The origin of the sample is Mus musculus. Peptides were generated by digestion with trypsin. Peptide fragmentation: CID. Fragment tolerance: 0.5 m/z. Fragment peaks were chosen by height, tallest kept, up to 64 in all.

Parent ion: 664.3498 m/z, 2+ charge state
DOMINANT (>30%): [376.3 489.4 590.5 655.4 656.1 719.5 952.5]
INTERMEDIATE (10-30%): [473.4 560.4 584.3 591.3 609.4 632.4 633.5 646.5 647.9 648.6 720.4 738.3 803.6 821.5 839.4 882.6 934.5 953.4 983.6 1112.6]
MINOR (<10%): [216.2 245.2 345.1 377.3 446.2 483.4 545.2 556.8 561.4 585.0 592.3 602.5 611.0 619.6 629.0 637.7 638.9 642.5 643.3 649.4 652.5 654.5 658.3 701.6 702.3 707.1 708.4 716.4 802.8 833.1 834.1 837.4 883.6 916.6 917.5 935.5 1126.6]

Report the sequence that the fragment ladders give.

Taking the precursor at m/z 664.3498 with its charge of 2+, we get a neutral mass of 1326.685 Da.

From the C-terminus, the y series, with water plus one proton (19.018) as its origin:
y1 376.3: +357.3 = K(+229.16)
y2 489.4: +113.1 = L/I
y3 590.5: +101.1 = T
y4 719.5: +129.0 = E
y5 882.6: +163.1 = Y
y6 983.6: +101.0 = T
y7 1112.6: +129.0 = E
From: last y ion; to: whole peptide (MH+); difference: 215.1 = a gap that fits N + T, or Q + S (order open)

The b ions, taken from the N-terminus, build up from a proton (1.007):
b2 216.2: +215.2 = a gap that fits N + T, or Q + S (order open)
b3 345.1: +128.9 = E
b4 446.2: +101.1 = T
b5 609.4: +163.2 = Y
b6 738.3: +128.9 = E
b7 839.4: +101.1 = T
b8 952.5: +113.1 = L/I
The whole peptide (MH+ - H2O) lies 357.2 above the last b ion, matching K(+229.16)

So far the sequence reads <gap 215.2>ETYETLK[TMT6plex], with masses in place of the unread parts. Read L as L or I.

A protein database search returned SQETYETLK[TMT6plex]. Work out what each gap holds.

Gap 215.2 -> SQ (215.091)
The peptide's calculated mass is 1326.687 Da.

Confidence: confident, 99%
Identified fragments: 216.2 (b2) | 345.1 (b3) | 376.3 (y1) | 377.3 (y1 isotope) | 446.2 (b4) | 489.4 (y2) | 556.8 (y7++) | 590.5 (y3) | 609.4 (b5) | 655.4 (precursor-H2O++) | 701.6 (y4-H2O) | 719.5 (y4) | 720.4 (y4 isotope) | 738.3 (b6) | 821.5 (b7-H2O) | 839.4 (b7) | 882.6 (y5) | 883.6 (y5 isotope) | 934.5 (b8-H2O) | 952.5 (b8) | 953.4 (b8 isotope) | 983.6 (y6) | 1112.6 (y7)